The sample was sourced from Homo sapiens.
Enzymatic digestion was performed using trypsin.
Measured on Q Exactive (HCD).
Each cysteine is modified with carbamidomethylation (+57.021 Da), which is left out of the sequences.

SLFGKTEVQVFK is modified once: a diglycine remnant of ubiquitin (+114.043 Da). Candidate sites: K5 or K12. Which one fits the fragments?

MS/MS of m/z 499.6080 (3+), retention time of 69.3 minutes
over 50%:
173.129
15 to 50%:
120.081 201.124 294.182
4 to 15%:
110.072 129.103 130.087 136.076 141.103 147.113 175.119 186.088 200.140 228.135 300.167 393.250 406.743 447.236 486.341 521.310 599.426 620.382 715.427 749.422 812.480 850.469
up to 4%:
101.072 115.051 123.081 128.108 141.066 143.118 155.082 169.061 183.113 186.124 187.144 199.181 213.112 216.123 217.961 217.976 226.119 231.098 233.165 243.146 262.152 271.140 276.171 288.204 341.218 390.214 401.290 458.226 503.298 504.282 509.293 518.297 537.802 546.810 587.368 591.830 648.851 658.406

The modification must be on K5, not on K12, to fit y1 at 147.113, y2 at 294.182 and y7 at 850.469. SLFGK(+114.04)TEVQVFK, with K5 as the site.

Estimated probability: 99%
Ion assignments: y1 = 147.113 | y2 = 294.182 | y3 = 393.250 | y4 = 521.310 | y5 = 620.382 | y6 = 749.422 | y7 = 850.469 | y8++ = 546.810 | y10++ = 648.851 | b2 = 201.124 | y1-H2O = 129.103 | y1-NH3 = 130.087 | y2-H2O = 276.171 | y4-H2O = 503.298 | y4-NH3 = 504.282 | y8-H2O++ = 537.802 | b2-H2O = 183.113 | a2 = 173.129 | int(VQ-CO) = 200.140 | int(VQ) = 228.135 | int(TE) = 231.098 | int(GK(+114.04)) = 300.167 | int(FGK(+114.04)) = 447.236 | int(TEVQ) = 458.226 | immonium Q = 101.072 | immonium F = 120.081